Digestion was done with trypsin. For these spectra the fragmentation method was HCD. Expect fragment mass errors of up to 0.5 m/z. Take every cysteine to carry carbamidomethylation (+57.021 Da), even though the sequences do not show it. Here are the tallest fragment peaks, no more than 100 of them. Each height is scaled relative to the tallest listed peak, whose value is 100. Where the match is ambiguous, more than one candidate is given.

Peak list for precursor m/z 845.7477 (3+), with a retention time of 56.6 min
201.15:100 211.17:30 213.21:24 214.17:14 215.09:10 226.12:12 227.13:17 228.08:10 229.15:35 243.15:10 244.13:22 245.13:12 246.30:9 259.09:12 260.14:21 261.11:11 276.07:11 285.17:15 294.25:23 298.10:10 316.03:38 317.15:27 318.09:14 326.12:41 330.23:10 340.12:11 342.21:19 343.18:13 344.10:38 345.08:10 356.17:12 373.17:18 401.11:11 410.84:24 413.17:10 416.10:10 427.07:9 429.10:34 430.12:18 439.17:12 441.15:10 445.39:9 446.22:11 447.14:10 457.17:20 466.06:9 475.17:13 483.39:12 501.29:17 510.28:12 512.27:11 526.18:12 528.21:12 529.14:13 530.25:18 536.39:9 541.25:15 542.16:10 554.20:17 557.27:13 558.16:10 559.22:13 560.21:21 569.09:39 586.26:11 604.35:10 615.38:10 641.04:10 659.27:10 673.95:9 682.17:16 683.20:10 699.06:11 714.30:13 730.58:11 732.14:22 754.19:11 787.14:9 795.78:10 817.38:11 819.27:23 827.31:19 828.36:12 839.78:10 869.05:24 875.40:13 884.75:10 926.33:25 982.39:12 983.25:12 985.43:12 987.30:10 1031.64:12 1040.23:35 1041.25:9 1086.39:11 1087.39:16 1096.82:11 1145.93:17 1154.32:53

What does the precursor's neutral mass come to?
The neutral mass is 2534.221 Da, from (m/z − 1.00728) × 3.

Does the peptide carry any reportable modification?
The answer is no.

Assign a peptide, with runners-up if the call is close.
EVDLDLNFGHAYDVQHIFQFK, 99%

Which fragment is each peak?
* 201.15 = a2
* 229.15 = b2
* 294.25 = y2
* 316.03 = a3
* 326.12 = b3-H2O
* 344.10 = b3
* 439.17 = b4-H2O
* 457.17 = b4
* 554.20 = b5-H2O
* 569.09 = y4
* 682.17 = y5
* 819.27 = y6
* 869.05 = y14++
* 982.39 = y16++
* 985.43 = b9-H2O
* 1040.23 = y17++
* 1096.82 = y18++
* 1154.32 = y19++

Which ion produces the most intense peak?
mz=201.15; ion=a2; description=the first 2 residues (EV), charge 1+, minus CO

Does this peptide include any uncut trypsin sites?
Zero.

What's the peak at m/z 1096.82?
That peak, m/z 1096.82, is y18++: the last 18 residues (LDLNFGHAYDVQHIFQFK), charge 2+.

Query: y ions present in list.
y2, y4, y5, y6, y14, y16, y17, y18 and y19.